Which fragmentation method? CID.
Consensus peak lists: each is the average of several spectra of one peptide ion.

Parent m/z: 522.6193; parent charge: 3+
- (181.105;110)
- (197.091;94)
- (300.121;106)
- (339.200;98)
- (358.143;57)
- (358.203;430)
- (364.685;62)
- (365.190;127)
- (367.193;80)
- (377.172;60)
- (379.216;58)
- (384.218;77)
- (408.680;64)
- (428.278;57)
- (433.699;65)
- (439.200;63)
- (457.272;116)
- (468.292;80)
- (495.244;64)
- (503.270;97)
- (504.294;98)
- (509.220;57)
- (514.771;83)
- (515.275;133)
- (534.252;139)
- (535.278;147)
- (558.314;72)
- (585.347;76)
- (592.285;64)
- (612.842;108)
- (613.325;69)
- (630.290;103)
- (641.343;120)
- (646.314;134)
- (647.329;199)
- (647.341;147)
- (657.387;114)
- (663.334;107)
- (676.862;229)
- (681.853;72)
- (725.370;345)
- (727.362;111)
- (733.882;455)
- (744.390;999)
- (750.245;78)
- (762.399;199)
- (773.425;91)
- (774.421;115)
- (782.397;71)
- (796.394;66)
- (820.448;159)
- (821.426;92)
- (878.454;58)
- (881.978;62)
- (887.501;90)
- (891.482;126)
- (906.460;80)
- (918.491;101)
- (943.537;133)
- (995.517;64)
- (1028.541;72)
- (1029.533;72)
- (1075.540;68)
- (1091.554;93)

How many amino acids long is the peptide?
Its length is 16 residues.

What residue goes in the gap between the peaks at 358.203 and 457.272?
Measured gap 99.069 versus residue mass 99.068: a match to valine (V).

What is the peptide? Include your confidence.
VNAGPVHAYVTVPGGK
Estimated probability: 0.99

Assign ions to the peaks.
ion	m/z
b2-NH3	197.091
y4	358.203
y5	457.272
y10++	514.771
y6	558.314
y13++	641.343
y7	657.387
y14++	676.862
b14++	681.853
y15-NH3++	725.370
y15++	733.882
y8	820.448
y9	891.482
y10	1028.541
y10 M+1	1029.533
b11-H2O	1091.554

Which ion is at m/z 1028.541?
m/z 1028.541 is labelled y10, which refers to the last 10 residues (HAYVTVPGGK), charge 1+.

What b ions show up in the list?
b14.

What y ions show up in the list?
y4, y5, y6, y7, y8, y9, y10, y13, y14 and y15.